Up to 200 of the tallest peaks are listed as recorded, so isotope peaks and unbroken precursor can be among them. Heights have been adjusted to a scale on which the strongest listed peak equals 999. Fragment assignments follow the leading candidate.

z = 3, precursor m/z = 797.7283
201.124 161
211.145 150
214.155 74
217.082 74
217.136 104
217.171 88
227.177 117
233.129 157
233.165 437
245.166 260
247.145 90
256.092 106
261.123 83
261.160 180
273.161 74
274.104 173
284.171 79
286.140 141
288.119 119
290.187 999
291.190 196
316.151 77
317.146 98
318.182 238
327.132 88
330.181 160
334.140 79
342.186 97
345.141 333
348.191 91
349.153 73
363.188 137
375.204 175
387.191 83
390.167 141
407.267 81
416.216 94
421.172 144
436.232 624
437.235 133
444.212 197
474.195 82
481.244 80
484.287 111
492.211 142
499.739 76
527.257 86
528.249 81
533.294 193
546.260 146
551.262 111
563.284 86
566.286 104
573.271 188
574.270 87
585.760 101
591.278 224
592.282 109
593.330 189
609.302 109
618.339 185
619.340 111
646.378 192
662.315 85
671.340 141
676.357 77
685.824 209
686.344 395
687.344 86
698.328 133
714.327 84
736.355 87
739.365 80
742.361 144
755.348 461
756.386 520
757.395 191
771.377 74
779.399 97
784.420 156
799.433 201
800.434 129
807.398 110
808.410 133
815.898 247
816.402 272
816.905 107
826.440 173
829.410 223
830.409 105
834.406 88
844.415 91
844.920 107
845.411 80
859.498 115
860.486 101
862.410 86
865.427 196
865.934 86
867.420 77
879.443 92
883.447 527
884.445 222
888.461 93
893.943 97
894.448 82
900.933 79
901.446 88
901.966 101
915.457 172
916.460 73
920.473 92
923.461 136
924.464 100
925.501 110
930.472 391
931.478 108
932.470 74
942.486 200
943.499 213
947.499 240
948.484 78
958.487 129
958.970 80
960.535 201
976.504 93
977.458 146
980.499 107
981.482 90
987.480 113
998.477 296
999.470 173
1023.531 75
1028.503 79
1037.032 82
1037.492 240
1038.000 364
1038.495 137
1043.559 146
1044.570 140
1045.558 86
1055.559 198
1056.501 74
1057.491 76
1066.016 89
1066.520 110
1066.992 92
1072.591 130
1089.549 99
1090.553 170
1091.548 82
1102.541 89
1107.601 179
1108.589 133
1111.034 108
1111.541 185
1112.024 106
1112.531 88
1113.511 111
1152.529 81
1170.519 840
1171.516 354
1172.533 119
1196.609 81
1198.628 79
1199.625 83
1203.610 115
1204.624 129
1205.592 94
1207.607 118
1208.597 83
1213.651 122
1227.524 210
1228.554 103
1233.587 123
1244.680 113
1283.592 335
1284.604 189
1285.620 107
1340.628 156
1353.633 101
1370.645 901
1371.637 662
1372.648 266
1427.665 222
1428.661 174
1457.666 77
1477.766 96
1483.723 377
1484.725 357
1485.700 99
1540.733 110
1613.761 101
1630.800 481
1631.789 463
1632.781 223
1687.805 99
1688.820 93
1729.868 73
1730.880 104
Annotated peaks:
y3: 436.232
y4: 551.262
y5: 698.328
y6: 755.348
y7: 883.447
y8: 998.477
y8 2+: 499.739
y9: 1113.511
y10: 1170.519
y10 2+: 585.760
y11: 1283.592
y12: 1370.645
y12 2+: 685.824
y13: 1483.723
y13 2+: 742.361
y14: 1630.800
y14 2+: 815.898
y15: 1729.868
y15 2+: 865.427
y19 2+: 1037.492
y20 2+: 1111.034
b2: 318.182
b3: 375.204
b5: 591.278
b6: 662.315
b10: 1108.589
y10-H2O: 1152.529
y12-NH3: 1353.633
y14-NH3: 1613.761
y14-NH3 2+: 807.398
y19-H2O 2+: 1028.503
y20-NH3 2+: 1102.541
b5-H2O: 573.271
b10-H2O: 1090.553
a2: 290.187
a5: 563.284
int LS: 201.124
int TD: 217.082
int FL-CO: 233.165
int VF: 247.145
int GTD-H2O: 256.092
int FL: 261.160
int GTD: 274.104
int DAV: 286.140
int TDA: 288.119
int FLS-H2O: 330.181
int GTDA: 345.141
int FLS: 348.191
int TDAV: 387.191
int FGTD: 421.172
a2 M+1: 291.190
y3 M+1: 437.235
b5-H2O M+1: 574.270
b5 M+1: 592.282
y14 2+ M+1: 816.402
y14 2+ M+2: 816.905
y15 2+ M+1: 865.934
y7 M+1: 884.445
y19 2+ M+1: 1038.000
y19 2+ M+2: 1038.495
b10-H2O M+1: 1091.548
y20 2+ M+1: 1111.541
y10 M+1: 1171.516
y11 M+1: 1284.604
y12 M+1: 1371.637
y12 M+2: 1372.648
y13 M+1: 1484.725
y15 M+1: 1730.880
Sequence: [Carbamidomethyl]-LFGTDAVFLSLGDDKGFDFNR
Match confidence: favoured, 70%
Also possible: LFGTD[Carbamidomethyl]AVFLSLGDDKGFDFNR, outside chance, 10%
These differ only in where the modification sits.
Measured neutral mass: 2390.163 Da

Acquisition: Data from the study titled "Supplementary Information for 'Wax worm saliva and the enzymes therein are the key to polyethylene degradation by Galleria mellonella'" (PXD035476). Derived from Galleria mellonella. Experimental condition: material: saliva; time: larva; medium: beeswax. The protein sample was treated with trypsin for digestion. Spectra from Q Exactive HF.